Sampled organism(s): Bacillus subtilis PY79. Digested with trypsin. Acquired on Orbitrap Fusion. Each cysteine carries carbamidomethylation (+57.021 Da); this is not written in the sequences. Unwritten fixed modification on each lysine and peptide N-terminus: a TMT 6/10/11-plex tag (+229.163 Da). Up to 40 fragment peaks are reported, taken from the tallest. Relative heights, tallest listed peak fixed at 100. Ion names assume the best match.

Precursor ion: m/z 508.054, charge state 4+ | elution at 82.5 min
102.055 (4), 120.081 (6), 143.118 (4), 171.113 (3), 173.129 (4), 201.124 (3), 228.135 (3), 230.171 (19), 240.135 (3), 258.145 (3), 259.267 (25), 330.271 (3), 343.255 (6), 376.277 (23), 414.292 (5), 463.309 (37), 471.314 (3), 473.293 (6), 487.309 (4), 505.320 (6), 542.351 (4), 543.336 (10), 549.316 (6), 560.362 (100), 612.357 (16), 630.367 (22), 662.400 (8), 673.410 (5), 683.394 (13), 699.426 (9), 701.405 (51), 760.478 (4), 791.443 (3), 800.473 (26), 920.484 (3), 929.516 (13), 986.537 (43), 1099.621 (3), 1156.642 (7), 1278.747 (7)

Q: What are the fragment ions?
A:
y_3	560.36
b_5	701.41
b_8	986.54
y_2	463.31
b_6	800.47
y_1	376.28
b_4	630.37
tag ion	230.17
b_4-H2O	612.36
b_7	929.52
b_5-H2O	683.39
b_3	543.34
b_10	1156.64
b_1	343.26
a_5	673.41
b_2	414.29
internal-AV-CO	143.12
internal-LS-CO	173.13
immonium E	102.06
y_5	760.48
y_3-H2O	542.35
b_9	1099.62
internal-AV	171.11
internal-SAV-H2O	240.14
internal-SAV	258.15
internal-GIG	228.14
internal-LS	201.12

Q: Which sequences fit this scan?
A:
#1 IAESAVEGIGLSIPSK 0.99

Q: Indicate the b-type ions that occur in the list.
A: b1, b2, b3, b4, b5, b6, b7, b8, b9 and b10.

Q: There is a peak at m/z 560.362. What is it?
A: At m/z 560.362: y_3, corresponding to the last 3 residues (PSK), charge 1+.